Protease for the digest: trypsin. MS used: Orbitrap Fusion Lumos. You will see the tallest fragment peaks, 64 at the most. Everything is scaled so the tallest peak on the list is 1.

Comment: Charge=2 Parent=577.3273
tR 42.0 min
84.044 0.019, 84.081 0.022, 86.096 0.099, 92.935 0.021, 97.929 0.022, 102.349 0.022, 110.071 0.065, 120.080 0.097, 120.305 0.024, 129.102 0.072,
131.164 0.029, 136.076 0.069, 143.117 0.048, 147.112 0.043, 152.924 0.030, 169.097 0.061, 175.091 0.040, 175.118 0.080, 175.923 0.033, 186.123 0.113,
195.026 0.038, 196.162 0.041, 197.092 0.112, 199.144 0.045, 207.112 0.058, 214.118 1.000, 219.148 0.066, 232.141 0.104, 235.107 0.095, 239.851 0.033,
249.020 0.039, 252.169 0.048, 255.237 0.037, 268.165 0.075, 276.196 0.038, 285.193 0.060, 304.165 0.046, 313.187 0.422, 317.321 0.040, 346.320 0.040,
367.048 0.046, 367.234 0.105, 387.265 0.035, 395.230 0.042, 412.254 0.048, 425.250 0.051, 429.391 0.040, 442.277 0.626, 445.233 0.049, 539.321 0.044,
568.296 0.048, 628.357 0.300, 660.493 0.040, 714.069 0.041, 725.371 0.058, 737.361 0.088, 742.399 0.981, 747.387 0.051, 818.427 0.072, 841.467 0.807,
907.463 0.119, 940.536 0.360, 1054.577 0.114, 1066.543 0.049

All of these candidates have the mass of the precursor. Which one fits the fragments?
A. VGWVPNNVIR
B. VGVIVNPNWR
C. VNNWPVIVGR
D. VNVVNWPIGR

The peptide is VNVVNWPIGR (D). b and y ions matched: 3 for A, 2 for B, 5 for C and 11 for D.

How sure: very strong
Annotation: 175.12: y1 | 232.14: y2 | 442.28: y4 | 628.36: y5 | 742.40: y6 | 841.47: y7 | 940.54: y8 | 1054.58: y9 | 214.12: b2 | 313.19: b3 | 412.25: b4 | 425.25: y4-NH3 | 725.37: y6-NH3 | 197.09: b2-NH3 | 395.23: b4-NH3 | 186.12: a2 | 285.19: a3 | 199.14: int(VV) | 268.17: int(PIG) | 86.10: L/I immonium